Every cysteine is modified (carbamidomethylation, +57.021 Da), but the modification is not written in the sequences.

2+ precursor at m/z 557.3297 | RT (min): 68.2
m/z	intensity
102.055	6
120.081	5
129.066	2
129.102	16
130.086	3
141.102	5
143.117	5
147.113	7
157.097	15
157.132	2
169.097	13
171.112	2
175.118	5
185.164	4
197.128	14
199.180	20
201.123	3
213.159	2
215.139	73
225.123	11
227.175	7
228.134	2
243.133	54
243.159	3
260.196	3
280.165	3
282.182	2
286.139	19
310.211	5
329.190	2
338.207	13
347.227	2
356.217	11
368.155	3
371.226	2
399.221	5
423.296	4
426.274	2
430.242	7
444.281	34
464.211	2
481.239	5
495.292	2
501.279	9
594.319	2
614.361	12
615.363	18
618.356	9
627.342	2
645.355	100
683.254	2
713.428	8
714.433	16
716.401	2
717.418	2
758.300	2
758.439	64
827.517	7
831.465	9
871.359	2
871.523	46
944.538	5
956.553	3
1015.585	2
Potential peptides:
1. ELLISNPSLK - 75%
2. EILISNPSLK - 20%
Mass alone cannot separate the I and L versions.
Labelled peaks for the first candidate: a1 102.06, y1-H2O 129.10, y1-NH3 130.09, y1 147.11, internal LL-CO 199.18, internal IS 201.12, a2 215.14, b2-H2O 225.12, internal LL 227.18, b2 243.13, y2 260.20, b3-H2O 338.21, y3 347.23, b3 356.22, y4-H2O 426.27, y4 444.28, y6-H2O 627.34, y6 645.36, y7 758.44, y8 871.52

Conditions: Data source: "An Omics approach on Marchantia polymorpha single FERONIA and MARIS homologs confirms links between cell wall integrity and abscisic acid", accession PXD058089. The sample derives from Marchantia polymorpha. Conditions of this sample: run type: fraction series; material: thallus with rhizoids; pooled conditions: Tak-1, Tak-2, Mpfer-1, Mpmri-1; extract: strong cation exchange fractionation; fraction: SCX fraction 6. Proteins were proteolysed with trypsin. MS/MS on Q Exactive Plus, fragmentation by HCD.